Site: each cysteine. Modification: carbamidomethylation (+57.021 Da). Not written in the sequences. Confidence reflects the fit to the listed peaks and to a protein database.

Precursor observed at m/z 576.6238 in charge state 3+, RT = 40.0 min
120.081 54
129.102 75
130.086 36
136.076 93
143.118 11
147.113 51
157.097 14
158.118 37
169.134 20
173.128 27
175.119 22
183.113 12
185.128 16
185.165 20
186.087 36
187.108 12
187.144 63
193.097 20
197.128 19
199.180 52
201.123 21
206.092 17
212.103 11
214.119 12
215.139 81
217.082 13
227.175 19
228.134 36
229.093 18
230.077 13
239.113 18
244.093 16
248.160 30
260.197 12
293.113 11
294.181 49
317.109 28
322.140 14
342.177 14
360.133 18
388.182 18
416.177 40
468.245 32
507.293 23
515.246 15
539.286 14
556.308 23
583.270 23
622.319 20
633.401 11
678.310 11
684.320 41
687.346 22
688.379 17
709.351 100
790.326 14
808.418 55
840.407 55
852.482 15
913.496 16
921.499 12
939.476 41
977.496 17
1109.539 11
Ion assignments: y1 +K at 147.11, y2 +F at 294.18, y3++ +V at 197.13, y4 +N at 507.29, y5 +D at 622.32, y6 +S at 709.35, y7 +V at 808.42, y8 +I at 921.50, b2 +LN at 228.13, b5 +ETG at 515.25, b6 +Y at 678.31, y1-H2O at 129.10, y1-NH3 at 130.09, b7-NH3 at 790.33, internal SDN at 317.11, internal TGY at 322.14, internal VSDN at 416.18, immonium F at 120.08, immonium Y at 136.08
Proposed sequence: LNETGYEIVSDNVFK [very strong]
Modified residues: none; Mass error: +4.7 ppm; Bonds covered: 11 of 14; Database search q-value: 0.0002; From protein: RNA methyltransferase, TrmH family (RIL182_01124, C7G6D1); Location: 87-101; Species: Roseburia intestinalis; Measured neutral mass: 1726.850 Da; Order not fixed by the main ion series: L1-N2, E3-G5

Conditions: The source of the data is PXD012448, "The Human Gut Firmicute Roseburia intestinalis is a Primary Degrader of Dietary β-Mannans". Sample from Roseburia intestinalis L1-82. The sample: strain: L1-82; genome: PRJNA30005; medium: YCFA with 0.5% acetylated galactoglucomannan; time: mid-exponential phase. Digestion enzyme: trypsin. Instrument: Q Exactive (fragmentation by HCD).